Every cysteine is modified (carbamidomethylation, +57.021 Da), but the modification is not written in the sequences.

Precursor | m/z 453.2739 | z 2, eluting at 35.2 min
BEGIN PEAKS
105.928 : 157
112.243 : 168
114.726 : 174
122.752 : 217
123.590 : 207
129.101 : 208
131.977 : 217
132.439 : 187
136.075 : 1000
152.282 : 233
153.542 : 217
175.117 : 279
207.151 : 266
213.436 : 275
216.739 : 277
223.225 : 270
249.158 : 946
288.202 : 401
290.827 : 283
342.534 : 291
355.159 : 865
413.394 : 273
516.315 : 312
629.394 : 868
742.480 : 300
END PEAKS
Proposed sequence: YLLVELR (confident)
Mods: none; Matched intensity: 46%; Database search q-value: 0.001; Protein: MscS Mechanosensitive ion channel (Fjoh_3200, A5FF02); Location: 454-460; Taxon: Flavobacterium johnsoniae
Peak assignments:
ion	m/z
imm(Y)	136.075
y1	175.117
a2	249.158
y2	288.202
y4	516.315
y5	629.394
y6	742.480

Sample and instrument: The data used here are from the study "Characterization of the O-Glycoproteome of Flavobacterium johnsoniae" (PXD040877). The sample was obtained from Flavobacterium johnsoniae UW101. Recorded for this sample: strain: UW101; material: soluble fraction; extract: SDS-PAGE gel bands, trypsin digest. For digestion, trypsin was used. Mass spectrometer: Orbitrap Fusion Lumos.